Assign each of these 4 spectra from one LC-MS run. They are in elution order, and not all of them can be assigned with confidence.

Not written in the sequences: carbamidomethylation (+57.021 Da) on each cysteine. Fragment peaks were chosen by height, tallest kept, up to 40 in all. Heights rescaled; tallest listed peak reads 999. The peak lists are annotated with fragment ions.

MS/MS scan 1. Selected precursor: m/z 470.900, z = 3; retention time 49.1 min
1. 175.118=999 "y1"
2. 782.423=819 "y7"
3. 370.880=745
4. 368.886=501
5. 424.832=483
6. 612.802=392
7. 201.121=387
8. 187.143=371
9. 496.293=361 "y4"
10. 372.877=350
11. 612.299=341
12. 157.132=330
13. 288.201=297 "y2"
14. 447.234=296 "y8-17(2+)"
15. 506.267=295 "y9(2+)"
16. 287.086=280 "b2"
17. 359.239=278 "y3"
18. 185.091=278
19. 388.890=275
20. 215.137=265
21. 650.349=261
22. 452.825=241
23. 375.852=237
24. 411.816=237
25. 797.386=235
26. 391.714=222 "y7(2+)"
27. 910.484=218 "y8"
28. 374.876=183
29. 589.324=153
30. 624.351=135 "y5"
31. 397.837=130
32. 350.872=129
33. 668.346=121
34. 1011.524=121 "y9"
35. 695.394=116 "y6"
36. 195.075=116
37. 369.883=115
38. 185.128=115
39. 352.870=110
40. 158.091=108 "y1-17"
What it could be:
- (ac)-EDITQSAQHALR (fairly high)
Theoretical neutral mass: 1409.6899 Da | Matched intensity: 39% | Protein match: Interleukin enhancer-binding factor 3 (ILF3, Q12906) | Taxon: Homo sapiens

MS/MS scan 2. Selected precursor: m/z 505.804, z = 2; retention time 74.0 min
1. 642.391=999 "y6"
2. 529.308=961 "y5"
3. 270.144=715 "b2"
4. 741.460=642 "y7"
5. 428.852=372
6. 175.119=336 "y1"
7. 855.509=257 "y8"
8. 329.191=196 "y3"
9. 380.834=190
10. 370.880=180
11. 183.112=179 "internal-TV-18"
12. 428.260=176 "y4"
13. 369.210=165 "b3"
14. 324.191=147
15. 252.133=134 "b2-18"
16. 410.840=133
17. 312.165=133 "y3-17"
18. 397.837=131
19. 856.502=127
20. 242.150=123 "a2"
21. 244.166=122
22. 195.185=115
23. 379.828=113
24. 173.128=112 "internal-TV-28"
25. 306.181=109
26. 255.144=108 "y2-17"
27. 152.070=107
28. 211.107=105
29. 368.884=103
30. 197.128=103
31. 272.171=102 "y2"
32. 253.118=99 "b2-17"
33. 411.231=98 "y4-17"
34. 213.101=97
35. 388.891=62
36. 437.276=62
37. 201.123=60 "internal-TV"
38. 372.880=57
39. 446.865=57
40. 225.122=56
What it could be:
- (ac)-LNVITVGPR (high)
Theoretical neutral mass: 1009.5920 Da | Matched intensity: 69% | Protein match: Catalase (CAT, P04040) | Taxon: Homo sapiens

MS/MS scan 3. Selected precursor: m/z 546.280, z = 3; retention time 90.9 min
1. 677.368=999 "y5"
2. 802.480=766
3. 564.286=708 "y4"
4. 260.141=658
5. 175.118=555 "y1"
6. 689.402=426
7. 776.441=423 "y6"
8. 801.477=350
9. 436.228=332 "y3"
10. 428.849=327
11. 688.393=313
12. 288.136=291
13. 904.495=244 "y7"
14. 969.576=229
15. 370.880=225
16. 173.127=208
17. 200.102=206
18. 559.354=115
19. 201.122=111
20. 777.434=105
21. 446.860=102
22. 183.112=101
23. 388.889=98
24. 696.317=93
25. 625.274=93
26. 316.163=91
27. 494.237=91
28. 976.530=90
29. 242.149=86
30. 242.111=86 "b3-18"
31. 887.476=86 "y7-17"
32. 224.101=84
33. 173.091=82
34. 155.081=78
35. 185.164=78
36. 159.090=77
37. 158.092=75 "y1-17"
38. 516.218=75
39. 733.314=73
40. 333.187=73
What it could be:
- GTTAAQMAQVLQFNR selected as M+1 (medium)
- GTTAAQ(deam)MAQVLQFNR (very low)
Deamidation and a 13C precursor both add about 1 Da.
Protein match: Serpin B10 (SERPINB10, P48595) | Taxon: Homo sapiens

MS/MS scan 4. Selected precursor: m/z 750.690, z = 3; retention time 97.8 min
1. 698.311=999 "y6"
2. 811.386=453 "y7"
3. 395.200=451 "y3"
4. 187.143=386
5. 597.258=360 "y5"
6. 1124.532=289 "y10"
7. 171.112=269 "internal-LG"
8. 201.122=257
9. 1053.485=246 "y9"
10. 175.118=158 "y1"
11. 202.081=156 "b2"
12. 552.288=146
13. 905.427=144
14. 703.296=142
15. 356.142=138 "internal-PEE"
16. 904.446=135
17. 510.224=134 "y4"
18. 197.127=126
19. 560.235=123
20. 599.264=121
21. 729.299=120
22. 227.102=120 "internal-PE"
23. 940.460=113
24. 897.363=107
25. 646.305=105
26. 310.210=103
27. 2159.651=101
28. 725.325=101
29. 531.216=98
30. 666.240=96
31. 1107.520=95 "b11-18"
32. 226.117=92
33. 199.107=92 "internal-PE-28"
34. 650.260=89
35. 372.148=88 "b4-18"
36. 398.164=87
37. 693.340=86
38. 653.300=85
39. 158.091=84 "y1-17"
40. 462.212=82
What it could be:
- SNTSPEELGPLANQLTSDYGR selected as M+1 (fairly high)
Theoretical neutral mass: 2248.0608 Da | Matched intensity: 58% | Protein match: Talin-1 (TLN1, Q9Y490) | Taxon: Homo sapiens

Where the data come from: In terms of species, the sample is from Homo sapiens. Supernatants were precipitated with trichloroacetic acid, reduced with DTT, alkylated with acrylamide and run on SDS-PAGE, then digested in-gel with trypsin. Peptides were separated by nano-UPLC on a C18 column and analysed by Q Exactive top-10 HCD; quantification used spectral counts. The sample: material: monocyte culture supernatant (secretome); method: SDS-PAGE in-gel digest, nanoLC-MS/MS Q Exactive HCD, label-free. Enzymatic digestion was performed using trypsin. Which fragmentation method? HCD.